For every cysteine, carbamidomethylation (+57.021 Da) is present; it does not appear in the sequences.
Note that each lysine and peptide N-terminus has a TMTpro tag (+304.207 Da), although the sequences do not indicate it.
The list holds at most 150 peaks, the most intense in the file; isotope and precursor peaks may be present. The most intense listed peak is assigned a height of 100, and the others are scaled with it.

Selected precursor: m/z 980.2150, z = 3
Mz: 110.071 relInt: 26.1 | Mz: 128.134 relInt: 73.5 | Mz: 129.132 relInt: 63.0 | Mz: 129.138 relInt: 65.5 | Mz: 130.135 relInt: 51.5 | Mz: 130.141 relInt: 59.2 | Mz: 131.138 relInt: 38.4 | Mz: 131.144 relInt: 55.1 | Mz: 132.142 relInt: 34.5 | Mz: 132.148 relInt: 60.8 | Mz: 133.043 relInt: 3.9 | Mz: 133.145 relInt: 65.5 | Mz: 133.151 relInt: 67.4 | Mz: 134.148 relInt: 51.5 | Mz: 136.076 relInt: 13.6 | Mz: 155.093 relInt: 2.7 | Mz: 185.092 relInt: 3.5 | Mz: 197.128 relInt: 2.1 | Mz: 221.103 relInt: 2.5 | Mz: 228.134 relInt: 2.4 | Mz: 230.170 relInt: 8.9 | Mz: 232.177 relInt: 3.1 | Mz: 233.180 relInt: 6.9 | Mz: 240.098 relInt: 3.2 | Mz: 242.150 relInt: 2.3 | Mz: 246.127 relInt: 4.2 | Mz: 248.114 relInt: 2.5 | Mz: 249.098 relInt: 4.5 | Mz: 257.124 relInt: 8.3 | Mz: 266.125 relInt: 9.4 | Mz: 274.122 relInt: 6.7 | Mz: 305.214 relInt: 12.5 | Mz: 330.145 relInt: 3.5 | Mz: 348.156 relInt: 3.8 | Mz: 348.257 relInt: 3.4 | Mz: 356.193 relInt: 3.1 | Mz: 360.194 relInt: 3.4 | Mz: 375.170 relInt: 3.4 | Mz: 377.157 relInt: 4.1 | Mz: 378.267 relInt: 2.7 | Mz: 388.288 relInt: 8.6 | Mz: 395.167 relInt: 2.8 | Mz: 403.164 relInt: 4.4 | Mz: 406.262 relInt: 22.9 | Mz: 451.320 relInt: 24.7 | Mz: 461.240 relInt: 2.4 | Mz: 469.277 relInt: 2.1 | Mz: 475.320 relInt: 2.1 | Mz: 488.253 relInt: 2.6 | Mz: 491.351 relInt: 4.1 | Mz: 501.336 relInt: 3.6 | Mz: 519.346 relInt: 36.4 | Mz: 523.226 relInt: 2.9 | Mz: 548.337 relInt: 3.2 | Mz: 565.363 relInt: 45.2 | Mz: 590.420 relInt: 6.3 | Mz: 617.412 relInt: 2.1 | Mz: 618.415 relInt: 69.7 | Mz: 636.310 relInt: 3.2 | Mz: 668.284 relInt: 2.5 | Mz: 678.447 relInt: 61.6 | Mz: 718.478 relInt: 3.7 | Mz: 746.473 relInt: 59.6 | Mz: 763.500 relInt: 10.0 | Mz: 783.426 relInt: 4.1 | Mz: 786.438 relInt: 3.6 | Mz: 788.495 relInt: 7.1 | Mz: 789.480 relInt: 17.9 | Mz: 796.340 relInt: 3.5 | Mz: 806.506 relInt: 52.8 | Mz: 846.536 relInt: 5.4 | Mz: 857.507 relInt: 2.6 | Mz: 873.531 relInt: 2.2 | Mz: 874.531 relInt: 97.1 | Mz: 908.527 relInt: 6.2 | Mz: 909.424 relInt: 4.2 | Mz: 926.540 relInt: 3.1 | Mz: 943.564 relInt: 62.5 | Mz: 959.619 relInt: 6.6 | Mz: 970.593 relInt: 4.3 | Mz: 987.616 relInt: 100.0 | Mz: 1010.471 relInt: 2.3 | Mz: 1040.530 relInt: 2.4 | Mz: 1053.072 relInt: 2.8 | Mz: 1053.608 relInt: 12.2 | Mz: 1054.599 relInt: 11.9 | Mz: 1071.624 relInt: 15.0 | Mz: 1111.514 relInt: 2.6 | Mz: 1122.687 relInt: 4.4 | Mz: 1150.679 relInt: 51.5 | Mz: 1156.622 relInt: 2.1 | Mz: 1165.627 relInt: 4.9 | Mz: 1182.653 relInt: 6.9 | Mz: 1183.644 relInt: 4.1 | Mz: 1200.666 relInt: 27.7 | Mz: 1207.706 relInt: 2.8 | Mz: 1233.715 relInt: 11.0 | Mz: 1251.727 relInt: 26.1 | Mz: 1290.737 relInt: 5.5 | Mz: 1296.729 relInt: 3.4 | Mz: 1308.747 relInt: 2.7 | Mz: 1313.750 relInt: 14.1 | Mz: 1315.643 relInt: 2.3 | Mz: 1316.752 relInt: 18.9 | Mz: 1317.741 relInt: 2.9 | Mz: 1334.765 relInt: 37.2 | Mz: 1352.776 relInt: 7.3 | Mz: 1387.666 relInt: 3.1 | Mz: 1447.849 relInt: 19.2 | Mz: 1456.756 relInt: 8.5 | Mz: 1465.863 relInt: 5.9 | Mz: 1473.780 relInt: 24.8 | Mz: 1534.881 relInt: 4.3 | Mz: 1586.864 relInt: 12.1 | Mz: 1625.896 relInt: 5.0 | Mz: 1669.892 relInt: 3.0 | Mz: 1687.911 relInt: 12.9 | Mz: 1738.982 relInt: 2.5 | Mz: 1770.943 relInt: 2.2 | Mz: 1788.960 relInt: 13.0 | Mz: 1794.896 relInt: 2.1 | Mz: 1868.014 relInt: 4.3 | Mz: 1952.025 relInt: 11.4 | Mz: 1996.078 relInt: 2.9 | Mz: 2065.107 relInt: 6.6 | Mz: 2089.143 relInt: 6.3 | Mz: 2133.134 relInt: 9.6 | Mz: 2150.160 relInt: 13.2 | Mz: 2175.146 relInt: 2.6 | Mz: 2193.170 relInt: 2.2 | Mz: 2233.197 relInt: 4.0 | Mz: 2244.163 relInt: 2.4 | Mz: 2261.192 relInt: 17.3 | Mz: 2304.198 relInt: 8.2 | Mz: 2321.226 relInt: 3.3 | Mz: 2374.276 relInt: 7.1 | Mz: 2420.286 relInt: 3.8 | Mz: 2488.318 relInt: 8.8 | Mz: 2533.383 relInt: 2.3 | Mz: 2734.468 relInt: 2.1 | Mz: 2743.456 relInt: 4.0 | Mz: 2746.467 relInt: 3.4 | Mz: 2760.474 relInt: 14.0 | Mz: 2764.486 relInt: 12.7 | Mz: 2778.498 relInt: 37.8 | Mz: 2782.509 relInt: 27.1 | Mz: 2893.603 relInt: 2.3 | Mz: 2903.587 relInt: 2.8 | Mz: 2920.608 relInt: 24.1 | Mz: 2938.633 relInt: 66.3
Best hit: TLVQQLYTTLCIEQHQLNK - near certain, 99%
PTMs: only the fixed ones
Chemical formula: C118[13C]14H218N30[15N]4O38S
Precursor error: -0.4 ppm
Bond coverage: 18 of 18
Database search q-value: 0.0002
Organism: Rattus norvegicus
Order taken from the database: none
Ion assignments: Imm-H (110.071); reporter ion (128.134); reporter ion (129.132); reporter ion (129.138); reporter ion (130.135); reporter ion (130.141); reporter ion (131.138); reporter ion (131.144); reporter ion (132.142); reporter ion (132.148); Imm-C(cam) (133.043); reporter ion (133.145); reporter ion (133.151); reporter ion (134.148); Imm-Y (136.076); internal VQ (228.134); internal QL (242.150); internal LC-CO (246.127); internal QQ (257.124); internal QH (266.125); internal LC (274.122); cleaved tag (305.214); internal VQQ (356.193); internal TLC (375.170); internal EQH-H2O (377.157); a1 (378.267); internal EQH (395.167); internal CIE (403.164); b1 (406.262); y1 (451.320); internal LVQQ (469.277); internal TLCI (488.253); a2 (491.351); b2-H2O (501.336); b2 (519.346); internal EQHQ (523.226); y2-NH3 (548.337); y2 (565.363); a3 (590.420); b3 (618.415); y3 (678.447); a4 (718.478); b4 (746.473); y4-H2O (788.495); y4-NH3 (789.480); y4 (806.506); a5 (846.536); b5-NH3 (857.507); b5 (874.531); y5-NH3 (926.540); y5 (943.564); a6 (959.619); b6-NH3 (970.593); b6 (987.616); y6 (1071.624); a7 (1122.687); b7 (1150.679); y7-H2O (1182.653); y7 (1200.666); b8-H2O (1233.715); b8 (1251.727); y8-NH3 (1296.729); y8 (1313.750); b9-H2O (1334.765); b9 (1352.776); b10-H2O (1447.849); y9-NH3 (1456.756); b10 (1465.863); y9 (1473.780); y10 (1586.864); b11 (1625.896); y11-H2O (1669.892); y11 (1687.911); b12 (1738.982); y12-H2O (1770.943); y12 (1788.960); b13 (1868.014); y13 (1952.025); b14 (1996.078); y14 (2065.107); b15 (2133.134); y15-H2O (2175.146); y15 (2193.170); a16 (2233.197); b16-NH3 (2244.163); b16 (2261.192); y16-NH3 (2304.198); y16 (2321.226); b17 (2374.276); y17 (2420.286); b18 (2488.318); y18 (2533.383); precursor (2938.633)

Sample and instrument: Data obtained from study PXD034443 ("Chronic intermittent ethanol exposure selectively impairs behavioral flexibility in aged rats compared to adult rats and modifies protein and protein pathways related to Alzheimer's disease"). Species: Rattus norvegicus. Recorded for this sample: material: hippocampus; time: aged (70 weeks old at start); tmt mix: ethanol gavage and water gavage rats; fraction: 20. Proteolysis was carried out with trypsin. Recorded on Q Exactive HF.